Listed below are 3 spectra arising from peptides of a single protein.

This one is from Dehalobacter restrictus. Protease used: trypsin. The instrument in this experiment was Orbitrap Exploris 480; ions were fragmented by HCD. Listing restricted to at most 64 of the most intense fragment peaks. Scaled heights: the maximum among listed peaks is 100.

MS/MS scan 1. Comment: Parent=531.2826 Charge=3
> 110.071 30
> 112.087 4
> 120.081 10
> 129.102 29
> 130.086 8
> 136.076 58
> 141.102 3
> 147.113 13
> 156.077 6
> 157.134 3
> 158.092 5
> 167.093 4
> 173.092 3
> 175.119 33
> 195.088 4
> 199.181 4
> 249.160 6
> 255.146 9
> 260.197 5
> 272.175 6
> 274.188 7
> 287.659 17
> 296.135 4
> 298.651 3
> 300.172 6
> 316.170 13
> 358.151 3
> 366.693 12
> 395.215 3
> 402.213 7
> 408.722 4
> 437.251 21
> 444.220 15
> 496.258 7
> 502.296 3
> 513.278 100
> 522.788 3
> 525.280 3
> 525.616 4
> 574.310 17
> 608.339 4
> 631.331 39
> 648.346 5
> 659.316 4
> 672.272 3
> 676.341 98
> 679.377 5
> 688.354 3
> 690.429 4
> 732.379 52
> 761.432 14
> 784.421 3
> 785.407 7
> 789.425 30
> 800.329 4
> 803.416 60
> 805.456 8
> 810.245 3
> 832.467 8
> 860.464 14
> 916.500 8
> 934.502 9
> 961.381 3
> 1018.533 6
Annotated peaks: y1 at 175.119; y2 at 274.188; y3 at 437.251; y4 at 574.310; y4++ at 287.659; y5 at 631.331; y5++ at 316.170; y6 at 732.379; y6++ at 366.693; y7 at 803.416; y7++ at 402.213; y8 at 916.500; b5 at 513.278; b6 at 676.341; b7 at 789.425; b7++ at 395.215; b8 at 860.464; b10 at 1018.533; y1-NH3 at 158.092; y7-H2O at 785.407; b6-NH3 at 659.316; a6 at 648.346; a7 at 761.432; a8 at 832.467; precursor-H2O+++ at 525.280; int. GH-CO at 167.093; int. AT at 173.092; int. GH at 195.088; int. TGH at 296.135; int. GHY at 358.151; imm H at 110.071; imm R-NH3 at 112.087; imm Y at 136.076; precursor-H2O+++ isotope at 525.616
Best match: RLGADYLATGHYVR
Certainty: confident
Not ruled out: none found

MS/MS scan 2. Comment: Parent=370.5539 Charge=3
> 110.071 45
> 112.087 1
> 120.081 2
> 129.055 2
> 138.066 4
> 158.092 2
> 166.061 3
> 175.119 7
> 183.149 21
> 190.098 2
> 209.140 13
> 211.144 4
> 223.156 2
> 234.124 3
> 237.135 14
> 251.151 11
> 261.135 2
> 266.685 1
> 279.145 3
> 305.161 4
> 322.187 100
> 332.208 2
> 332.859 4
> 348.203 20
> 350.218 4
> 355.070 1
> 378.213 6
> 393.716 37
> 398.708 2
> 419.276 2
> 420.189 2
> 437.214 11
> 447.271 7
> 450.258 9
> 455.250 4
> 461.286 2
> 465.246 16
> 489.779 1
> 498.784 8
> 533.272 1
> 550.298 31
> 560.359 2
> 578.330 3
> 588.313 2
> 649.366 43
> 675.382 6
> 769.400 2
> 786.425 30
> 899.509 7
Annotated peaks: y1 at 175.119; y2 at 322.187; y3 at 437.214; y4 at 550.298; y5 at 649.366; y6 at 786.425; y6++ at 393.716; y7 at 899.509; y7++ at 450.258; y8++ at 498.784; y8+++ at 332.859; b2 at 211.144; b4 at 461.286; b5 at 560.359; y1-NH3 at 158.092; y2-NH3 at 305.161; y3-NH3 at 420.189; y4-NH3 at 533.272; y6-NH3 at 769.400; y8-H2O++ at 489.779; a2 at 183.149; int. HV-CO at 209.140; int. LH-CO at 223.156; int. HV at 237.135; int. LH at 251.151; int. PLH at 348.203; int. LHV at 350.218; int. PLHV at 447.271; int. HVLD at 465.246; int. PLHVLD at 675.382; imm H at 110.071; imm R-NH3 at 112.087; imm F at 120.081
Best match: IPLHVLDFR
Certainty: confident
Not ruled out: none found

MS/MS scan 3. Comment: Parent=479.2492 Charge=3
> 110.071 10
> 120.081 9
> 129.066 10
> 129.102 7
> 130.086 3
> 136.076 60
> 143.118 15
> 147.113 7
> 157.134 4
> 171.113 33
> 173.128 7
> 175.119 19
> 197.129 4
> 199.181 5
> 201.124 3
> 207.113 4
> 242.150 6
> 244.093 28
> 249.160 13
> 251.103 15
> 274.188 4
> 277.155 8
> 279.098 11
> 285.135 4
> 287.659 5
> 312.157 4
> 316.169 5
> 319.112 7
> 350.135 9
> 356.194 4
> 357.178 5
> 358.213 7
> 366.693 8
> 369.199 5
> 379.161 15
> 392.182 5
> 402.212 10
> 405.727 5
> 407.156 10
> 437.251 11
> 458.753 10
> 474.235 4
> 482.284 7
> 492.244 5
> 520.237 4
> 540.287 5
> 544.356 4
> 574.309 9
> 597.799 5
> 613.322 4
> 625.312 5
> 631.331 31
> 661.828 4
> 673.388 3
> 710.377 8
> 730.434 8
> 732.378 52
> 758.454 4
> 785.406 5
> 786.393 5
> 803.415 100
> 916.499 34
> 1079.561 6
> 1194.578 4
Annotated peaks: y1 at 175.119; y2 at 274.188; y3 at 437.251; y4 at 574.309; y4++ at 287.659; y5 at 631.331; y5++ at 316.169; y6 at 732.378; y6++ at 366.693; y7 at 803.415; y7++ at 402.212; y8 at 916.499; y8++ at 458.753; y9 at 1079.561; y9++ at 540.287; y10++ at 597.799; y12++ at 661.828; b2 at 171.113; b3 at 242.150; b4 at 357.178; b5 at 520.237; y7-H2O at 785.406; y7-NH3 at 786.393; a2 at 143.118; a5 at 492.244; int. GA at 129.066; int. GAD at 244.093; int. YL-CO at 249.160; int. DY-CO at 251.103; int. YL at 277.155; int. DY at 279.098; int. ADY at 350.135; int. DYL at 392.182; int. GADY at 407.156; imm H at 110.071; imm Y at 136.076
Best match: LGADYLATGHYVR
Certainty: confident
Not ruled out: none found

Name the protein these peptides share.
tRNA-specific 2-thiouridylase MnmA (mnmA, A0A857DGC0).

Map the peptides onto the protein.
IPLHVLDFR (53-61), RLGADYLATGHYVR (103-116), LGADYLATGHYVR (104-116).

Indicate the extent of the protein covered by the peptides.
Of the 355 residues in the protein, the peptides cover 23, or 6%.